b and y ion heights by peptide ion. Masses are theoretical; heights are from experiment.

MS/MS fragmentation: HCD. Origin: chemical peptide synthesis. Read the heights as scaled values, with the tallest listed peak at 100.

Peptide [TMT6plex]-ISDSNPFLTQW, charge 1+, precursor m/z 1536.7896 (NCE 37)
333.156	2	y2
343.254	34	b1
430.286	16	b2
545.313	100	b3
632.345	36	b4
746.388	99	b5
843.441	28	b6
990.509	27	b7
1103.593	7	b8
1204.641	2	b9

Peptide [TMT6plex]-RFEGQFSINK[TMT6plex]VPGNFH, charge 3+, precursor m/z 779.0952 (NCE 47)
156.077	100	y1
193.639	2	b1++
303.145	9	y2
331.695	3	b3++
360.206	2	b4++
386.271	14	b1
417.188	3	y3
424.235	9	b5++
474.210	3	y4
497.769	4	b6++
533.340	1	b2
541.285	5	b7++
571.262	4	y5
654.849	2	b9++
662.382	6	b3
719.404	6	b4
833.477	2	b10++
847.462	5	b5
994.531	1	b6
1081.563	1	b7
1194.647	1	b8
1308.690	4	b9

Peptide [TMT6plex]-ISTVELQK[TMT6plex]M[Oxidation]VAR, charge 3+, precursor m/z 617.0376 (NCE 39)
175.119	100	y1
246.156	19	y2
343.254	62	b1
345.224	17	y3
430.286	25	b2
531.334	47	b3
545.834	17	y7++
610.355	2	y8++
630.402	49	b4
679.426	53	b8++
710.413	4	y10++
752.944	11	b9++
753.929	17	y11++
759.445	74	b5
802.478	6	b10++
837.997	8	b11++
872.529	17	b6
1000.588	9	b7